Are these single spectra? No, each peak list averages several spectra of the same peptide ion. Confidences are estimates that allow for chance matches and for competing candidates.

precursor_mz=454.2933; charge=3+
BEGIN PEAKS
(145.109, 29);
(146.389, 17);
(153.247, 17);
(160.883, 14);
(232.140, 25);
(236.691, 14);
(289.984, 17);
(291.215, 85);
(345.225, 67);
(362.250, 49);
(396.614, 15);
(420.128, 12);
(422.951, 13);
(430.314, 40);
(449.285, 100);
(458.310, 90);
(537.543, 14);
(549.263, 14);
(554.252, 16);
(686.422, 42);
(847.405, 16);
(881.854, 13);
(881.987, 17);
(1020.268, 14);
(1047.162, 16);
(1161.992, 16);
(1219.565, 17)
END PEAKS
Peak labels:
- y1, 291.215
- y2, 362.250
- y3, 449.285
- b1, 232.140
- b2, 345.225
- b3, 458.310
- b5, 686.422
- a3, 430.314
- cleaved tag, 145.109
Sequence: [iTRAQ4plex]-SLLVELISAK[iTRAQ4plex]
Match probability: 99%
Also possible: none in contention
Elemental formula: C57[13C]6H113N13[15N]2O17 | Share of listed intensity explained: 66% | Protein: Lipoxygenase 2, chloroplastic (LOX2, P38418) | Residues the ladder does not order: V4-E5

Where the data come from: Sample species: Arabidopsis thaliana. The data were collected using HCD fragmentation.